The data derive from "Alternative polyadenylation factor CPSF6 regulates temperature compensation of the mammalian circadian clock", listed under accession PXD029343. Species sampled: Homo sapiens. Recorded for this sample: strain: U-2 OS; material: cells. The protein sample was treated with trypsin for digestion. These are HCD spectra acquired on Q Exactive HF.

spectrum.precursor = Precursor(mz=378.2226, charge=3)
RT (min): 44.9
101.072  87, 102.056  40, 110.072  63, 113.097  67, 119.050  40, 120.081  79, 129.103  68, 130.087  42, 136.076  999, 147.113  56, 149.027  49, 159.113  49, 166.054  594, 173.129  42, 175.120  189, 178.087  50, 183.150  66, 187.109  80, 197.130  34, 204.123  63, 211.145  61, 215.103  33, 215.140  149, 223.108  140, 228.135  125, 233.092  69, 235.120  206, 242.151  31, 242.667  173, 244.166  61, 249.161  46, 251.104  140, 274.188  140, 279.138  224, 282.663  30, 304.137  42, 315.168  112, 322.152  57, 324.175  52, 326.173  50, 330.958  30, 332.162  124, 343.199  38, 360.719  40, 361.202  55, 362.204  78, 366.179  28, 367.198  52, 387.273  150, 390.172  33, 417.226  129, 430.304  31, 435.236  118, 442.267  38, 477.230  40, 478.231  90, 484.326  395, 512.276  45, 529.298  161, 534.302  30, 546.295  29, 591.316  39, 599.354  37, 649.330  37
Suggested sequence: PHSIVDPLVR (confidence 99%)
Chemical formula: C51H85N15O14 | Mass error: +5.2 ppm | Protein: 1-phosphatidylinositol 4,5-bisphosphate phosphodiesterase delta-3 (PLCD3, Q8N3E9) | Location: 680-689 | Taxon: Homo sapiens | Neutral mass: 1131.646 Da
Annotation: 110.072 (immonium H) | 175.120 (y1) | 235.120 (b2) | 242.667 (y4++) | 274.188 (y2) | 322.152 (b3) | 326.173 (int DPL) | 387.273 (y3) | 417.226 (b4-H2O) | 435.236 (b4) | 484.326 (y4) | 534.302 (b5) | 599.354 (y5) | 649.330 (b6)